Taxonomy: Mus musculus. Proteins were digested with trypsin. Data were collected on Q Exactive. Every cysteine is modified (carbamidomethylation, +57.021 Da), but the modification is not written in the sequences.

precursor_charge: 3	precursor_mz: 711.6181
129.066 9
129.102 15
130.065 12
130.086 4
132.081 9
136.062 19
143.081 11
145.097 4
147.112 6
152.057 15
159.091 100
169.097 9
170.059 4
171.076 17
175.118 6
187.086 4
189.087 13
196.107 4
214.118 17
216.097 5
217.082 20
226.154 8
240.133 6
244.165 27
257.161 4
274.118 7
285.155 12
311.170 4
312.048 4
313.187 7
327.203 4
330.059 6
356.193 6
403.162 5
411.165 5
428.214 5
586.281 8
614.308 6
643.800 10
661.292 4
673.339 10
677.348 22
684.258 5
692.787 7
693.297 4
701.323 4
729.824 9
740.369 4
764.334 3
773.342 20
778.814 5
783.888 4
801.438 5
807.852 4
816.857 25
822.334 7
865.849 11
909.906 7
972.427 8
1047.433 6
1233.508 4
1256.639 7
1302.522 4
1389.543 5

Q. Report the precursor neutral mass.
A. With 1.00728 as the proton mass, (m/z − 1.00728) × 3 = 2131.832 Da.

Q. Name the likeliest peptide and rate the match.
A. TDWSSGDASRPSSDSADS[+79.9663]PK [very strong, 99%]

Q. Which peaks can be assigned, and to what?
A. y1-H2O (129.102); y1-NH3 (130.086); y1 (147.112); imm. W (159.091); a2 (189.087); b2 (217.082); y2-H2O (226.154); y2 (244.165); WS internal (274.118); y3-H3PO4 (313.187); b3 (403.162); y3 (411.165); y4-H3PO4 (428.214); y6-H3PO4 (586.281); y13-H3PO4++ (643.800); y6 (684.258); y13++ (692.787); y7-H3PO4 (701.323); y15-H3PO4++ (729.824); y16-H3PO4++ (773.342); y15++ (778.814); y17-H3PO4++ (816.857); y16++ (822.334); y17++ (865.849); y18-H3PO4++ (909.906); y10-H3PO4 (972.427)